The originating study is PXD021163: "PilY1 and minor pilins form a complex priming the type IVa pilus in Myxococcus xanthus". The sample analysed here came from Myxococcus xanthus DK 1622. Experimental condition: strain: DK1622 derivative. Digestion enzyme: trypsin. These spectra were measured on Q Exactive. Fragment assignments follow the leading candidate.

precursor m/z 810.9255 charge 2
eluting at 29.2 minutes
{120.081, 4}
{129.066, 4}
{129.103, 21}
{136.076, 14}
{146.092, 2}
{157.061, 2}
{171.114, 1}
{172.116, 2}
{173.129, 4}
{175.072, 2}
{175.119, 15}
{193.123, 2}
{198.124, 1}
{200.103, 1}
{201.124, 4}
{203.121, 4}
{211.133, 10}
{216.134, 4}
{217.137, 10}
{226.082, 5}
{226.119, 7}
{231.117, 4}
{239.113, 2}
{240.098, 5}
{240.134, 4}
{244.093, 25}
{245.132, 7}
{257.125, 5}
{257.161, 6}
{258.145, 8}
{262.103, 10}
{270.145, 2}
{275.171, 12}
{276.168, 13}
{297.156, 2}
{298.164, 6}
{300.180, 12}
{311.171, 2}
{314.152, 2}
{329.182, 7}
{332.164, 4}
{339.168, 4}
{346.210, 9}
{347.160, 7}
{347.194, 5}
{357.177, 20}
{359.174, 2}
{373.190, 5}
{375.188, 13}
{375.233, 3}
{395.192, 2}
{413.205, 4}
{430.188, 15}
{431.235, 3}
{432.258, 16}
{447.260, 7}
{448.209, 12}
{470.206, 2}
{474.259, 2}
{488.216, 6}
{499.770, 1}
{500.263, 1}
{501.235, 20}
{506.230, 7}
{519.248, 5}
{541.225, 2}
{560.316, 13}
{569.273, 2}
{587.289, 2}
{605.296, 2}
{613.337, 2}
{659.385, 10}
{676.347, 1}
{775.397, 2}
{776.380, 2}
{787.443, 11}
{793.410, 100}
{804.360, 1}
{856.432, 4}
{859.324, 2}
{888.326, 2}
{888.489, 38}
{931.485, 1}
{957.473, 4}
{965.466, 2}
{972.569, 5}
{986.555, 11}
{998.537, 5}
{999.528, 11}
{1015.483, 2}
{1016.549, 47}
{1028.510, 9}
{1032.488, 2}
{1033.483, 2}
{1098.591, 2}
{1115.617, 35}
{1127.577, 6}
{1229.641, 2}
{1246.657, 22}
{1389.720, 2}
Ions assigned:
175.119,y1 +R
276.168,y2 +T
375.233,y3 +V
432.258,y4 +G
560.316,y5 +Q
659.385,y6 +V
787.443,y7 +Q
888.489,y8 +T
1016.549,y9 +Q
1115.617,y10 +V
1246.657,y11 +M
175.072,b2 +SS
262.103,b3 +S
375.188,b4 +L
506.230,b5 +M
605.296,b6 +V
998.537,y9-H2O
999.528,y9-NH3
499.770,y9-H2O^2
500.263,y9-NH3^2
1098.591,y10-NH3
1229.641,y11-NH3
157.061,b2-H2O
244.093,b3-H2O
357.177,b4-H2O
488.216,b5-H2O
587.289,b6-H2O
347.194,a4
173.129,int. SL-CO
201.124,int. SL
203.121,int. MV-CO
217.137,int. LM-CO
231.117,int. MV
240.134,int. GVT-H2O
245.132,int. LM
258.145,int. GVT
311.171,int. VQT-H2O
314.152,int. SLM-H2O
329.182,int. VQT
332.164,int. SLM
359.174,int. MVQ
431.235,int. SLMV
Candidate peptides:
1) SSSLMVQTQVQGVTR (0.99)
Monoisotopic mass: 1619.8301 Da
Precursor error: +3.9 ppm
Intensity explained: 51%
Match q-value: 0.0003
Source protein: Bacterial Ig-like domain (Group 1)/fibronectin type III domain protein (MXAN_5837, Q1D049)
Protein positions: 554-568
Taxon: Myxococcus xanthus
Observed mass: 1619.836 Da